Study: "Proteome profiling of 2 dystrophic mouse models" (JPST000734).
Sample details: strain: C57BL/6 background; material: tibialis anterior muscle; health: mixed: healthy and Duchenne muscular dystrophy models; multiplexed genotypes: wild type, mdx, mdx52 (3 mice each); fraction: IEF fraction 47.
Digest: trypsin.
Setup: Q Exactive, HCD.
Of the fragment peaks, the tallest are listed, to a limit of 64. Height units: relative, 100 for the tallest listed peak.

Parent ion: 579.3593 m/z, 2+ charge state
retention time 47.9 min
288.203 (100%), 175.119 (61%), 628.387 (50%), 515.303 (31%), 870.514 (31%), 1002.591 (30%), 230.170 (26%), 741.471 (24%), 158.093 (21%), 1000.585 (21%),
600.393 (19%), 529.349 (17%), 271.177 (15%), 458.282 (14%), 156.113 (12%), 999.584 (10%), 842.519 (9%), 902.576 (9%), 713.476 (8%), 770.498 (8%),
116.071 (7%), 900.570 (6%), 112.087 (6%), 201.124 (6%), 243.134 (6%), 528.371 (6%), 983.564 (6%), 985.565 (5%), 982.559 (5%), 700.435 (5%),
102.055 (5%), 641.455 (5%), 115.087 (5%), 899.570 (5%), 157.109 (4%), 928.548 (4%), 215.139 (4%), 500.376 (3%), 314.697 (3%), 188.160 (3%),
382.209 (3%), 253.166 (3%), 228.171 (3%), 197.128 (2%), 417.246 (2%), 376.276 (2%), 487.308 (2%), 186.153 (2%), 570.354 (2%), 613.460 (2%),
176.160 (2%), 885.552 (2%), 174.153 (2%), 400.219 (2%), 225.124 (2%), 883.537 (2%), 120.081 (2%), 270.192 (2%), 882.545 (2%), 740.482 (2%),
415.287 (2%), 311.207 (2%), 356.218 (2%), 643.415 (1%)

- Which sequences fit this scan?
  (+229.16)-K(+100.02)GLLELR (0.90)

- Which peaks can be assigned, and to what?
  {"imm. E": 102.06, "imm. R-NH3": 112.09, "y1-H2O": 157.11, "y1-NH3": 158.09, "y1": 175.12, "internal-LE-CO": 215.14, "internal-LE-H2O": 225.12, "whole tag": 230.17, "internal-LE": 243.13, "y2-H2O": 270.19, "y2-NH3": 271.18, "y2": 288.20, "internal-LLE": 356.22, "y3-NH3": 400.22, "y3": 417.25, "b1": 458.28, "a2": 487.31, "b2": 515.30, "precursor-H2O++": 570.35, "a3": 600.39, "b3": 628.39, "y5": 643.42, "y6": 700.44, "a4": 713.48, "b4": 741.47, "a5": 842.52, "b5": 870.51}

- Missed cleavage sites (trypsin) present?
  It has none.

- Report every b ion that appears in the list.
  b1, b2, b3, b4 and b5.

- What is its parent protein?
  Obscurin (Obscn, A2AAJ9), residues 3382 to 3388.